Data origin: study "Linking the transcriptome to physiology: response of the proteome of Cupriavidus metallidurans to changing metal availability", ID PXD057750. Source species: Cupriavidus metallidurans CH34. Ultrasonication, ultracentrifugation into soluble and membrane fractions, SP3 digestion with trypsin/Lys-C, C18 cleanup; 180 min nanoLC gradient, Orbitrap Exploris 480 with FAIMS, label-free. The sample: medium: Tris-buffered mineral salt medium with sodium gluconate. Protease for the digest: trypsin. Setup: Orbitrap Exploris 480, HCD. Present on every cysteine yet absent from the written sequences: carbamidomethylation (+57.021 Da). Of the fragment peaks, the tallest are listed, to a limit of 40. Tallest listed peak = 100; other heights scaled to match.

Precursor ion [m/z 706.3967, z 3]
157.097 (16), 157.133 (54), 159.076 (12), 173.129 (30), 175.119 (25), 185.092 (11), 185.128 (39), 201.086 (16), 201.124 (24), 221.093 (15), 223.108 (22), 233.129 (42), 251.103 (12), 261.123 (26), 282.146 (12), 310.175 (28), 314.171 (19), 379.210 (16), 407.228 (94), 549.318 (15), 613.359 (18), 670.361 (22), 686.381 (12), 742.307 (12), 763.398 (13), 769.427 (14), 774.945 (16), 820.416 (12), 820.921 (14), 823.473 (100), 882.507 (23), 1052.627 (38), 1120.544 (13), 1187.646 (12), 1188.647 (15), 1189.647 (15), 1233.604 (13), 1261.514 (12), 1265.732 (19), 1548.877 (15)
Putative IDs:
1. ALEASPPSVNVGLLVGHSTLR	99%
Modified residues: none | Elemental formula: C93H157N27O29 | Cleavages seen: 10 of 20 | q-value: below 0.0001 | Species: Cupriavidus metallidurans | Order not fixed by the main ion series: A1-L2, A4-S5, P7-V9, N10-V11, G12-L13, G16-L20
Matched peaks:
157.097 16 int VG
157.133 54 a2
159.076 12 int AS
173.129 30 unassigned
175.119 25 y1
185.092 11 int SP
185.128 39 b2
201.086 16 int EA
201.124 24 unassigned
221.093 15 unassigned
223.108 22 unassigned
233.129 42 unassigned
251.103 12 unassigned
261.123 26 unassigned
282.146 12 int SPP
310.175 28 unassigned
314.171 19 b3
379.210 16 unassigned
407.228 94 unassigned
549.318 15 unassigned
613.359 18 unassigned
670.361 22 y6
686.381 12 unassigned
742.307 12 unassigned
763.398 13 unassigned
769.427 14 y7
774.945 16 y15^2
820.416 12 unassigned
820.921 14 unassigned
823.473 100 y16^2
882.507 23 y8
1052.627 38 y10
1120.544 13 unassigned
1187.646 12 unassigned
1188.647 15 unassigned
1189.647 15 unassigned
1233.604 13 unassigned
1261.514 12 unassigned
1265.732 19 y12
1548.877 15 y15